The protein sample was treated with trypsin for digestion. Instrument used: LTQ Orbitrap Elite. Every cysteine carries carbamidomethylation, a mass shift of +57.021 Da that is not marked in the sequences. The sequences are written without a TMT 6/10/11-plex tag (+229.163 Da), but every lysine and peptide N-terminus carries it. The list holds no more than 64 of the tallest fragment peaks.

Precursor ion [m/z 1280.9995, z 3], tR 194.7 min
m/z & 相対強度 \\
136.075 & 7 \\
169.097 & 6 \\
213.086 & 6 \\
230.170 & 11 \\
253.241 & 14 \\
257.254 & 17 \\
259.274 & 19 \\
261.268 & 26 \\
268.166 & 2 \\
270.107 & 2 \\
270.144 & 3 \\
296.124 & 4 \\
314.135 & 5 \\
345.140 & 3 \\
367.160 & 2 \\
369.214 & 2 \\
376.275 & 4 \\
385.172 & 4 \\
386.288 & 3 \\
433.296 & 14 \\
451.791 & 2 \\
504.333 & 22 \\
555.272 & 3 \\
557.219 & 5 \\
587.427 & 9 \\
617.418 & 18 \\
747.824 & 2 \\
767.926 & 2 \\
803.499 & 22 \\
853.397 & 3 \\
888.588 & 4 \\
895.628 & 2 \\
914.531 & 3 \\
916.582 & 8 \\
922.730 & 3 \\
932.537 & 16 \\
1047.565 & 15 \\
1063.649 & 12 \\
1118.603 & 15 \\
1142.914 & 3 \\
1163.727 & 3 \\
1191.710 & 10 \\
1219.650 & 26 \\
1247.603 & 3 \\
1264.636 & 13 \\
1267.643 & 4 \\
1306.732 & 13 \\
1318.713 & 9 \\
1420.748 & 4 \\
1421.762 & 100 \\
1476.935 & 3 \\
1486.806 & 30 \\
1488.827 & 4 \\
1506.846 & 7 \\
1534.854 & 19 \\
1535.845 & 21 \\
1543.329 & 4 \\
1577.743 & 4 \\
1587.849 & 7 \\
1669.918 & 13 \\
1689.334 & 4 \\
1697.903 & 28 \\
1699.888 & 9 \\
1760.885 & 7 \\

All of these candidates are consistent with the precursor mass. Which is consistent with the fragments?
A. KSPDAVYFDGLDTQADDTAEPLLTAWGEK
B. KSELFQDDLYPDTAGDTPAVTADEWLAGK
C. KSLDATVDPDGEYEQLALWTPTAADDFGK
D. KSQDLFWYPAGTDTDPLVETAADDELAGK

Candidate B, KSELFQDDLYPDTAGDTPAVTADEWLAGK. In terms of matched b and y ions, the counts are 2 for A, 21 for B, 4 for C and 8 for D.

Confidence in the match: 0.99
Annotated peaks: 136.08 -> Y immonium, 169.10 -> PA internal, 213.09 -> PD internal, 230.17 -> intact tag, 268.17 -> PAV internal, 270.14 -> TPA internal, 296.12 -> PDT-H2O internal, 314.14 -> PDT internal, 345.14 -> DTAG internal, 369.21 -> TPAV internal, 376.28 -> y1, 385.17 -> PDTA internal, 433.30 -> y2, 504.33 -> y3, 555.27 -> PAVTAD internal, 557.22 -> PDTAGD internal, 587.43 -> b1, 617.42 -> y4, 767.93 -> b9(2+), 803.50 -> b3, 888.59 -> a4, 914.53 -> y6-H2O, 916.58 -> b4, 932.54 -> y6, 1047.57 -> y7, 1063.65 -> b5, 1118.60 -> y8, 1191.71 -> b6, 1219.65 -> y9, 1306.73 -> b7, 1318.71 -> y10, 1421.76 -> b8, 1486.81 -> y12, 1506.85 -> a9, 1534.85 -> b9, 1535.85 -> b9 iso1, 1587.85 -> y13, 1669.92 -> a10, 1697.90 -> b10